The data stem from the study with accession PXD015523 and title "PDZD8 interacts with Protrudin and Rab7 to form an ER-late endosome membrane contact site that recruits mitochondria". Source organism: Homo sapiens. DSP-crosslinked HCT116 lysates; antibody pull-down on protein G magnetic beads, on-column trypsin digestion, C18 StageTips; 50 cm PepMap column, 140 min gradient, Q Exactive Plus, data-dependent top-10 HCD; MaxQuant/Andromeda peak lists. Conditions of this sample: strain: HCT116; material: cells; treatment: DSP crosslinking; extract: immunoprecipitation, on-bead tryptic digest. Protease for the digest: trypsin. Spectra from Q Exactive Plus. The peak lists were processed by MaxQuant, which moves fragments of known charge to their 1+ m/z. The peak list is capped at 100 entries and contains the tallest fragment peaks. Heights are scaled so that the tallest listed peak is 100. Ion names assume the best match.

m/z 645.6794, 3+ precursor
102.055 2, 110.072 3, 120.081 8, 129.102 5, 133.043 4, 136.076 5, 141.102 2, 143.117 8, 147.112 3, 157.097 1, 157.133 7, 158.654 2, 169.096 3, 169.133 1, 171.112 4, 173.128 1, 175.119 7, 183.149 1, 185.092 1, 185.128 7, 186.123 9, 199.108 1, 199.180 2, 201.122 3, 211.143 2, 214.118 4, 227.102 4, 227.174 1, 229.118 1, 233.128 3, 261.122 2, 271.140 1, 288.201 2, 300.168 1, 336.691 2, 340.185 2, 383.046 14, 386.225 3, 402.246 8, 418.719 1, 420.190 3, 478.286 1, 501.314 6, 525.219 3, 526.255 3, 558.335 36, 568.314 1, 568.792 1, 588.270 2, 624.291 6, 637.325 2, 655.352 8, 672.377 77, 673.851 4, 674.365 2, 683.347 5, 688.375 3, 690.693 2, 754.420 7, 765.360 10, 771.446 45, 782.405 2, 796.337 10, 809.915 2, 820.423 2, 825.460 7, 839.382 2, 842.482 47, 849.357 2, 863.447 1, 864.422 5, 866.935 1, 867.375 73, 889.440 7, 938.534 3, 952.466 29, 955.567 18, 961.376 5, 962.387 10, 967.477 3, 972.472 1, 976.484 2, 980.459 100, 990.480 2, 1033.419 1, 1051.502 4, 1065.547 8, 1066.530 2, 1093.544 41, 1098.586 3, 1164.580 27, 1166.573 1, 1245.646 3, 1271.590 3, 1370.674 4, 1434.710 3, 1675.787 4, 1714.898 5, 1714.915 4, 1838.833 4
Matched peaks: 175.12 y1, 288.20 y2, 402.25 y3, 501.31 y4, 558.34 y5, 672.38 y6, 336.69 y6^2, 771.45 y7, 386.23 y7^2, 842.48 y8, 955.57 y9, 478.29 y9^2, 525.22 b5, 624.29 b6, 796.34 b8, 867.38 b9, 980.46 b10, 1093.54 b11, 1164.58 b12, 1434.71 b15, 655.35 y6-NH3, 754.42 y7-NH3, 825.46 y8-NH3, 938.53 y9-NH3, 1245.65 b13-H2O, 133.04 a1, 839.38 a9, 952.47 a10, 1065.55 a11, 129.10 int VG-CO, 143.12 int GL-CO, 157.10 int VG, 157.13 int AI-CO, 171.11 int GL, 185.13 int AI, 186.12 int VN-CO, 199.18 int IL-CO, 214.12 int VN, 227.17 int IL, 271.14 int VNG, 110.07 immonium H
Plausible peptides:
  C[Carbamidomethyl]GGLHVGDAILAVNGVNLR (99%)
Modifications: carbamidomethylation on C1 | Chemical formula: C82H139N27O25S | Mass error: +0.4 ppm | Bond coverage: 13 of 18 | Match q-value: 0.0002 | From protein: Golgi-associated PDZ and coiled-coil motif-containing protein (GOPC, Q9HD26) | Residues: 327-345 | Species: Homo sapiens | Measured neutral mass: 1934.016 Da